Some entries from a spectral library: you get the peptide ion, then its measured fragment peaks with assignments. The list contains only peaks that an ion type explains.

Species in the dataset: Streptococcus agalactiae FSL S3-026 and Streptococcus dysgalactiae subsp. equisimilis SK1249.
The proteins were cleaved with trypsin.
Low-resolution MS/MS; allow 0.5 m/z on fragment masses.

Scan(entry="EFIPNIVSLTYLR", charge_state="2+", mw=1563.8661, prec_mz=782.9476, ms2=[(249.1,5,"a2"),(277.0,13,"b2"),(372.2,6,"b3-H2O"),(390.1,13,"b3"),(451.2,7,"y3"),(552.3,9,"y4"),(553.3,3,"y4 M+1"),(588.6,100,"y10^2"),(645.1,18,"y11^2"),(665.4,5,"y5"),(696.4,18,"b6-H2O"),(714.4,10,"b6"),(715.3,5,"b6 M+1"),(752.4,25,"y6"),(753.5,12,"y6 M+1"),(795.5,5,"b7-H2O"),(813.4,6,"b7"),(814.6,4,"b7 M+1"),(851.5,27,"y7"),(852.5,14,"y7 M+1"),(964.7,4,"y8"),(1013.5,3,"b9"),(1114.6,3,"b10"),(1175.7,90,"y10"),(1176.7,55,"y10 M+1"),(1288.8,4,"y11")])
Chance of being right: 90%

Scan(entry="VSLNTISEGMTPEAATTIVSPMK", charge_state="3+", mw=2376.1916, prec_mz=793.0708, ms2=[(375.2,16,"y3"),(376.3,4,"y3 M+1"),(462.2,54,"y4"),(463.2,13,"y4 M+1"),(561.3,16,"y5"),(562.4,6,"y5 M+1"),(610.4,4,"b6-H2O"),(623.0,24,"y12^2"),(628.3,10,"b6"),(629.4,3,"b6 M+1"),(673.5,8,"y13^2"),(674.4,10,"y6"),(675.4,4,"y6 M+1"),(767.8,9,"y15^2"),(775.4,7,"y7"),(776.4,5,"y7 M+1"),(832.1,2,"y16^2"),(843.6,13,"b17-H2O^2"),(875.7,11,"y17^2"),(876.5,11,"y8"),(884.5,5,"b9-NH3"),(900.2,36,"b18-H2O^2"),(909.2,15,"b18^2"),(958.8,100,"b19^2"),(1002.2,40,"b20^2"),(1032.5,11,"b10"),(1033.4,7,"b10 M+1"),(1133.6,9,"b11")])
Chance of being right: 99%

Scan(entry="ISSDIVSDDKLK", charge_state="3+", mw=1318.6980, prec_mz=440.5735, ms2=[(173.1,4,"a2"),(201.1,8,"b2"),(353.3,3,"y6^2"),(459.4,4,"y8^2"),(560.5,79,"y10^2"),(604.0,100,"y11^2"),(618.4,3,"y5"),(619.4,1,"y5 M+1"),(705.4,6,"y6"),(706.4,2,"y6 M+1")])
Chance of being right: 99%

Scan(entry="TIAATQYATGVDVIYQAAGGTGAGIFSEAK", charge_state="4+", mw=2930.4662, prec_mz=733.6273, ms2=[(347.2,30,"y3"),(434.2,37,"y4"),(581.3,62,"y5"),(683.1,34,"y15^2"),(694.4,28,"y6"),(751.5,77,"y7"),(752.5,31,"y7 M+1"),(764.4,55,"y16^2"),(784.9,100,"b15^2"),(821.2,87,"y17^2"),(870.8,39,"y18^2"),(879.4,37,"y9"),(883.9,28,"b17^2"),(928.3,74,"y19^2"),(976.8,27,"b20^2"),(977.8,30,"y20^2"),(1006.3,24,"y21^2"),(1056.8,27,"y22^2")])
Chance of being right: 99%